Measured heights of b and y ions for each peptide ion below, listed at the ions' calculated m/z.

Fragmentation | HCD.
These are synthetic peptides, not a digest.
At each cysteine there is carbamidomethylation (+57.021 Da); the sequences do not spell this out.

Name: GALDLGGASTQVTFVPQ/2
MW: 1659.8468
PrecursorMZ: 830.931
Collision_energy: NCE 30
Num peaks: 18
129.066 1 b2
147.076 12 y1
242.150 1 b3
244.129 100 y2
343.198 4 y3
357.177 2 b4
470.261 2 b5
527.282 1 b6
584.304 1 b7
655.341 2 b8
742.373 1 b9
818.441 1 y7
843.421 1 b10
971.479 2 b11
1070.548 1 b12
1171.595 1 b13
1318.664 1 b14
1417.732 1 b15

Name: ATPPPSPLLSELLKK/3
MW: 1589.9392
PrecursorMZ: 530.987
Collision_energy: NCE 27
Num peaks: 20
147.113 2 y1
173.092 17 b2
275.208 2 y2
315.713 1 y5^2
359.229 4 y6^2
388.292 1 y3
415.771 2 y7^2
501.376 2 y4
520.839 3 y9^2
564.355 1 y10^2
612.882 17 y11^2
630.419 3 y5
661.408 51 y12^2
709.935 100 y13^2
717.451 10 y6
830.535 4 y7
943.619 1 y8
1040.671 1 y9
1127.703 1 y10
1224.756 3 y11

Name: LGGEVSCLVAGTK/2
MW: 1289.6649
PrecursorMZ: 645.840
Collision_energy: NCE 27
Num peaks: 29
147.113 5 y1
171.113 14 b2
228.134 13 b3
248.160 3 y2
305.182 17 y3
357.177 37 b4
374.705 1 y7^2
376.219 30 y4
418.221 1 y8^2
456.245 16 b5
467.755 5 y9^2
475.287 12 y5
532.276 1 y10^2
543.277 3 b6
560.787 4 y11^2
588.372 9 y6
589.298 4 y12^2
703.308 2 b7
748.402 22 y7
816.392 3 b8
835.434 100 y8
915.460 3 b9
934.503 42 y9
986.498 1 b10
1043.519 1 b11
1063.545 5 y10
1120.567 13 y11
1144.567 1 b12
1177.588 22 y12

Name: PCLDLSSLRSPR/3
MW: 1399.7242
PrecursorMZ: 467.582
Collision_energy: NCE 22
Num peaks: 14
175.119 1 y1
258.091 25 b2
272.172 1 y2
314.698 1 y5^2
359.204 1 y3
371.175 3 b3
401.730 2 y7^2
458.272 34 y8^2
486.202 9 b4
515.786 21 y9^2
521.771 1 b9^2
572.328 97 y10^2
613.814 1 b11^2
652.343 100 y11^2

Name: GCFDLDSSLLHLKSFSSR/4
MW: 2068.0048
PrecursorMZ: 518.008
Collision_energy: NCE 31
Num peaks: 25
175.119 8 y1
218.059 49 b2
349.183 6 y3
365.128 3 b3
396.568 4 y10^3
412.735 4 y7^2
454.589 8 y12^3
480.155 6 b4
481.264 24 y8^2
492.932 8 y13^3
496.250 4 b13^3
496.251 4 y4
530.626 7 y14^3
537.806 26 y9^2
583.283 13 y5
594.348 21 y10^2
617.992 9 y16^3
637.864 26 y11^2
681.380 71 y12^2
711.378 15 y6
738.894 100 y13^2
795.436 62 y14^2
824.462 15 y7
852.949 37 y15^2
961.521 9 y8

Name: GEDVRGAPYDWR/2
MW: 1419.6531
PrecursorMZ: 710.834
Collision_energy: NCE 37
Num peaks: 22
175.119 11 y1
187.071 3 b2
302.098 7 b3
361.198 100 y2
391.693 1 b8^2
401.167 1 b4
473.225 1 b9^2
476.225 1 y3
510.754 1 y8^2
557.268 4 b5
560.288 20 y9^2
614.289 1 b6
617.802 2 y10^2
639.289 1 y4
685.326 4 b7
736.341 6 y5
782.379 1 b8
807.378 1 y6
864.400 8 y7
945.442 2 b9
1060.469 34 b10
1246.549 1 b11

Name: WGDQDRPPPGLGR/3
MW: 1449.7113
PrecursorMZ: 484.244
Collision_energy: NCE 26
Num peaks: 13
175.119 6 y1
244.108 2 b2
298.679 3 y6^2
347.206 12 y7^2
402.246 5 y4
425.256 11 y8^2
482.770 9 y9^2
499.299 22 y5
546.799 15 y10^2
596.352 9 y6
604.313 21 y11^2
632.823 100 y12^2
693.404 6 y7

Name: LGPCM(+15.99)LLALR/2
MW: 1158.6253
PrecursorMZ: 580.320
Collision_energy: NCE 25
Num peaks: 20
171.113 2 b2
175.119 4 y1
268.166 1 b3
288.203 3 y2
359.240 7 y3
428.196 1 b4
446.741 2 y7^2
472.324 4 y4
495.267 100 y8^2
523.778 35 y9^2
575.232 1 b5
585.408 4 y5
688.316 2 b6
732.444 3 y6
801.400 2 b7
872.437 1 b8
892.474 3 y7
985.521 1 b9
989.527 3 y8
1046.549 1 y9

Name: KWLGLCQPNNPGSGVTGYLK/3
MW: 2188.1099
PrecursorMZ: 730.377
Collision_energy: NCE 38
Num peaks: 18
147.113 58 y1
260.197 35 y2
315.182 21 b2
423.260 11 y3
428.266 25 b3
480.282 27 y4
485.287 6 b4
489.766 29 y10^2
581.329 76 y5
598.371 38 b5
680.398 8 y6
737.419 29 y7
758.402 23 b6
824.451 36 y8
881.473 53 y9
886.460 40 b7
978.525 100 y10
1092.568 7 y11

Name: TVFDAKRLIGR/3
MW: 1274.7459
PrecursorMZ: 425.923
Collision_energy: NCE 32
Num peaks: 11
175.119 12 y1
201.123 7 b2
232.140 2 y2
307.708 1 y5^2
345.224 2 y3
371.756 1 y6^2
407.275 33 y7^2
464.788 13 y8^2
538.322 100 y9^2
587.856 10 y10^2
614.410 1 y5

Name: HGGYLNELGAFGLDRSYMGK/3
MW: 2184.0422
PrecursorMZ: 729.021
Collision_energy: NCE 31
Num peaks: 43
147.113 29 y1
195.088 48 b2
204.134 51 y2
252.109 9 b3
321.653 6 b6^2
335.175 22 y3
371.189 16 y6^2
386.175 28 b7^2
415.172 32 b4
442.717 14 b8^2
471.227 30 b9^2
485.245 4 y8^2
498.238 3 y4
506.746 2 b10^2
513.755 17 y9^2
528.257 35 b5
585.270 4 y5
587.290 31 y10^2
622.808 14 y11^2
642.299 44 b6
651.319 22 y12^2
707.861 18 y13^2
741.371 12 y6
771.342 100 b7
829.404 9 y15^2
844.413 7 b16^2
856.398 21 y7
884.426 15 b8
885.946 11 y16^2
925.945 19 b17^2
941.448 30 b9
967.477 7 y17^2
969.482 13 y8
991.465 16 b18^2
995.988 12 y18^2
1012.485 33 b10
1019.976 13 b19^2
1024.499 41 y19^2
1026.504 64 y9
1173.572 52 y10
1244.609 15 y11
1301.631 48 y12
1414.715 4 y13

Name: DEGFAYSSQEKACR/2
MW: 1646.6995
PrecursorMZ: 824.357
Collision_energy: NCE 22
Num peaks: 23
175.119 10 y1
245.077 12 b2
302.098 35 b3
335.150 12 y2
406.187 22 y3
449.167 22 b4
520.204 27 b5
534.282 19 y4
564.759 26 y9^2
600.277 33 y10^2
663.324 8 y5
673.812 18 y11^2
683.267 17 b6
702.322 84 y12^2
766.844 100 y13^2
770.299 6 b7
791.383 12 y6
878.415 28 y7
965.447 55 y8
985.390 5 b9
1114.432 9 b10
1128.510 42 y9
1199.547 27 y10

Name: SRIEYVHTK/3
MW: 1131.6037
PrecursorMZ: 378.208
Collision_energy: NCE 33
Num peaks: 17
147.113 11 y1
193.113 12 y3^2
242.648 2 y4^2
243.637 2 b4^2
244.140 47 b2
248.160 23 y2
324.179 2 y5^2
357.224 26 b3
385.219 31 y3
443.233 1 b7^2
484.288 12 y4
486.267 100 b4
493.756 3 b8^2
647.351 5 y5
649.330 41 b5
748.399 14 b6
776.394 1 y6

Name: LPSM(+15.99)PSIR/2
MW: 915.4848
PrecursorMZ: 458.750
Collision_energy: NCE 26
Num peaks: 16
175.119 2 y1
211.144 5 b2
236.648 1 y4^2
288.203 1 y2
298.176 1 b3
310.165 1 y5^2
353.681 1 y6^2
375.235 1 y3
402.208 100 y7^2
445.212 2 b4
472.288 19 y4
619.323 4 y5
629.296 1 b6
706.355 17 y6
742.380 1 b7
803.408 8 y7